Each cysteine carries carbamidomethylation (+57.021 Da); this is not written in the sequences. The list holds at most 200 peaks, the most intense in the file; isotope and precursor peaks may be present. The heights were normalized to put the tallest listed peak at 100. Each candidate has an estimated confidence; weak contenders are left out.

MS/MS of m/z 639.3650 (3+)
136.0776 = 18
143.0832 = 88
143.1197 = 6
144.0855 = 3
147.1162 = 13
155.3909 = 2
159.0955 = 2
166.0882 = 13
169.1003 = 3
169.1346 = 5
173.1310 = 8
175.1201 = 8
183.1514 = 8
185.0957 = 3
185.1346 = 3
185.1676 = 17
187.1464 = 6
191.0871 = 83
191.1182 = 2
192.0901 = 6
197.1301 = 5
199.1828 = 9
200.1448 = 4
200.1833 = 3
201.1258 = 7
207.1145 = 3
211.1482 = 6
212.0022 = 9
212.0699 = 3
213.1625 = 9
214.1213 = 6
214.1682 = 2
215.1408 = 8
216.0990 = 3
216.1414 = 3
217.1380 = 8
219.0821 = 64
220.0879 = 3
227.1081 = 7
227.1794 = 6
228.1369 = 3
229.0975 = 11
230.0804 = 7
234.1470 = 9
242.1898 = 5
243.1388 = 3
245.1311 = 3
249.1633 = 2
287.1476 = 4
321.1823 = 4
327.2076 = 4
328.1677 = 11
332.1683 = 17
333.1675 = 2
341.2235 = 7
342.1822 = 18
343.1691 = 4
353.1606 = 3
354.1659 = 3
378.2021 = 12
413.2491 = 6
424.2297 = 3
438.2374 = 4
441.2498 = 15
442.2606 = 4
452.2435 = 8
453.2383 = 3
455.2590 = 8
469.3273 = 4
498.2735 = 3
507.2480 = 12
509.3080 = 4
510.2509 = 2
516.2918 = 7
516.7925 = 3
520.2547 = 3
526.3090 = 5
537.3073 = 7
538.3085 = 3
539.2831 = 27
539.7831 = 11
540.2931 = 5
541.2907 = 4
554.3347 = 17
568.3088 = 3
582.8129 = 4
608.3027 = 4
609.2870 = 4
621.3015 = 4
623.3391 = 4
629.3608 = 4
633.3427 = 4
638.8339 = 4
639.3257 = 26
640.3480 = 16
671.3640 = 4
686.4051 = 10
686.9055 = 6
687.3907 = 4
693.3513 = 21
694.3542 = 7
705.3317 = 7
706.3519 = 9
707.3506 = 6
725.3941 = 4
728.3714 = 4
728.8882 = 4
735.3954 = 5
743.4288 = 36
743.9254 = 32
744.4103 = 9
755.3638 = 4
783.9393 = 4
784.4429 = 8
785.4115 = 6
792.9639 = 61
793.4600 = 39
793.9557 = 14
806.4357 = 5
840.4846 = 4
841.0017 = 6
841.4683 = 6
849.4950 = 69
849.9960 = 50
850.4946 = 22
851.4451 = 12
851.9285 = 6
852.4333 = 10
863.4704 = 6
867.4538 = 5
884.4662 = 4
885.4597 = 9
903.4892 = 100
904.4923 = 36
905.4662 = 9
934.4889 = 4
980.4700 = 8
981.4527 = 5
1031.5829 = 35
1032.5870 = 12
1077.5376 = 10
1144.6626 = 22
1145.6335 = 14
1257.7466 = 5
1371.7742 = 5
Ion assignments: 147.1162 [y1]; 234.1470 [y2]; 321.1823 [y3]; 378.2021 [y4]; 507.2480 [y5]; 693.3513 [y7]; 806.4357 [y8]; 903.4892 [y9]; 452.2435 [y9^2+]; 1031.5829 [y10]; 516.2918 [y10^2+]; 1144.6626 [y11]; 1257.7466 [y12]; 1371.7742 [y13]; 686.4051 [y13^2+]; 743.4288 [y14^2+]; 792.9639 [y15^2+]; 849.4950 [y16^2+]; 219.0821 [b2]; 332.1683 [b3]; 885.4597 [b17^2+]; 783.9393 [y15-H2O^2+]; 784.4429 [y15-NH3^2+]; 840.4846 [y16-H2O^2+]; 841.0017 [y16-NH3^2+]; 755.3638 [b7-NH3]; 191.0871 [a2]; 633.3427 [parent-H2O^3+]; 173.1310 [int IS-CO]; 183.1514 [int PI-CO]; 185.1676 [int IV-CO]; 199.1828 [int LL-CO]; 201.1258 [int IS]; 211.1482 [int PI]; 213.1625 [int IV]; 214.1213 [int VN]; 227.1794 [int LL]; 228.1369 [int NL]; 229.0975 [int NN]; 242.1898 [int LK]; 327.2076 [int IVN]; 328.1677 [int VNN]; 341.2235 [int NLL]; 342.1822 [int NNL]; 441.2498 [int IVNN]; 192.0901 [a2 isotope]; 214.1682 [int IV isotope]; 220.0879 [b2 isotope]; 516.7925 [y10^2+ isotope]; 686.9055 [y13^2+ isotope]; 694.3542 [y7 isotope]; 743.9254 [y14^2+ isotope]; 793.4600 [y15^2+ isotope]; 793.9557 [y15^2+ 2nd isotope]; 849.9960 [y16^2+ isotope]; 850.4946 [y16^2+ 2nd isotope]; 904.4923 [y9 isotope]; 1032.5870 [y10 isotope]
Likeliest peptide: SMIVNNLLKPISVEGSSK [firm, 99%]
PTMs: none; Precursor mass error: +14.8 ppm; Bond coverage: 15 of 17; Protein match: Calcyclin-binding protein (CACYBP, Q9HB71); Protein's organism: Homo sapiens; Neutral mass: 1915.073 Da; Cleavage: one end was not made by the enzyme; Residues whose order the peaks leave open: S1-M2, S12-V13

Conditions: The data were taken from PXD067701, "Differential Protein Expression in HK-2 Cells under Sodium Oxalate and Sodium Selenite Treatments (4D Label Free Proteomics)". Organism of origin: Homo sapiens. Sample conditions: strain: HK-2; material: cells. The protease here was trypsin. Note that the data were acquired on Q Exactive with HCD fragmentation.